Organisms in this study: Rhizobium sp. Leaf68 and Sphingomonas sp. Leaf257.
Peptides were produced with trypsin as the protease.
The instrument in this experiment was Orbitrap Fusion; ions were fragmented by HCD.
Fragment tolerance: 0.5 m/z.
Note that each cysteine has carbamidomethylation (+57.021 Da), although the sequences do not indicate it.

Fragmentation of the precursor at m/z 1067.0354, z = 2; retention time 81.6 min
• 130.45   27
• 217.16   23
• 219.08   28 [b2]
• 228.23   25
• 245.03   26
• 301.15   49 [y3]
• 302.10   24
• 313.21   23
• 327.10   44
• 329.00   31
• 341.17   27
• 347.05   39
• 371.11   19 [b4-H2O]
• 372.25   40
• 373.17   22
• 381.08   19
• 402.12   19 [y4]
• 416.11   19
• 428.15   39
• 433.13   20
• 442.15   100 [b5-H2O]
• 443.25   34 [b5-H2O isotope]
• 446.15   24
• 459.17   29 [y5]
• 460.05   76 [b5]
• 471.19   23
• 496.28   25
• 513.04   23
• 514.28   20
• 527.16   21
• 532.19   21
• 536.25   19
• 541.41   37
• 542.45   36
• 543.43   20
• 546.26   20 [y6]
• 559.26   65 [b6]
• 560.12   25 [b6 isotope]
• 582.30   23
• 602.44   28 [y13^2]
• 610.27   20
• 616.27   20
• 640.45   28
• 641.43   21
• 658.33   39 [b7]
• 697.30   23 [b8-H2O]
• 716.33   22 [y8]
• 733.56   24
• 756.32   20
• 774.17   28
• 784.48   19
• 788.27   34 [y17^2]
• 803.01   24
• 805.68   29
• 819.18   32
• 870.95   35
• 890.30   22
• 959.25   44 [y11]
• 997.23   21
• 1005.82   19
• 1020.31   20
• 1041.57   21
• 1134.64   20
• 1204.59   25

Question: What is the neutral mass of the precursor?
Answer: 2132.056 Da, obtained as 2 × (m/z − 1.00728).

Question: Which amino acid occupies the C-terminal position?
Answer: K, that is, lysine.

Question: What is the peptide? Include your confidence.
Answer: SMIGAVVGSQPFGGEGLSGTGPK
Est. probability: 0.99

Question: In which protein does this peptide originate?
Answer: Bifunctional protein PutA (N4G62_15155, A0ABU5LTV6, Sphingomonas sanguinis), residues 929 to 951; it is shared, with other genes numbering 4.

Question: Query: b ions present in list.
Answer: b2, b5, b6 and b7.

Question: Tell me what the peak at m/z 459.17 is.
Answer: The ion y5 gives the peak at m/z 459.17; it corresponds to the last 5 residues (GTGPK), charge 1+.

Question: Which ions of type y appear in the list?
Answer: y3, y4, y5, y6, y8, y11, y13 and y17.